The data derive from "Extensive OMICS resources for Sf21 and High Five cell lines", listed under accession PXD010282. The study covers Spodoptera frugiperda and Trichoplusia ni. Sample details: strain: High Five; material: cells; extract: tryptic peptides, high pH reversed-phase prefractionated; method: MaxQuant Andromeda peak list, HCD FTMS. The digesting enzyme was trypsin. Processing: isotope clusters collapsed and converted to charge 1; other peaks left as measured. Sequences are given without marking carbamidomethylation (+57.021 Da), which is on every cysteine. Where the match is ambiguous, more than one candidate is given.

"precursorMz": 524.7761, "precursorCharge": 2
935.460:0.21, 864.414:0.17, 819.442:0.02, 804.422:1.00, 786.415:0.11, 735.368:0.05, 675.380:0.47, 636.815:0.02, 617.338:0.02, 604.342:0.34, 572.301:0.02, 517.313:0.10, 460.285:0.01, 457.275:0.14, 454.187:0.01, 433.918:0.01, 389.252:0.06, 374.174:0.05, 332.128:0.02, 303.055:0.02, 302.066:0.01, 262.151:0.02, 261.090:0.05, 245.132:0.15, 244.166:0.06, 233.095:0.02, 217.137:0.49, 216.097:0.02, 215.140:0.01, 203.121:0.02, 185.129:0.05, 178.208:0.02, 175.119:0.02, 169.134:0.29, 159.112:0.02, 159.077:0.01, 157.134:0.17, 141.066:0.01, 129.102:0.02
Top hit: LMEASGATLR
Est. probability: 99%
Monoisotopic mass: 1047.5383 Da; Mass error: -0.6 ppm; Matched intensity: 73%; Bonds covered: 8 of 9; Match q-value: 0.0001
Labelled peaks:
175.119 y1
389.252 y3
460.285 y4
517.313 y5
604.342 y6
675.380 y7
804.422 y8
935.460 y9
245.132 b2
374.174 b3
786.415 y8-H2O
217.137 a2
141.066 internal AS-H2O
159.077 internal AS
215.140 internal TL
216.097 internal ASG
233.095 internal ME-CO
261.090 internal ME
332.128 internal MEA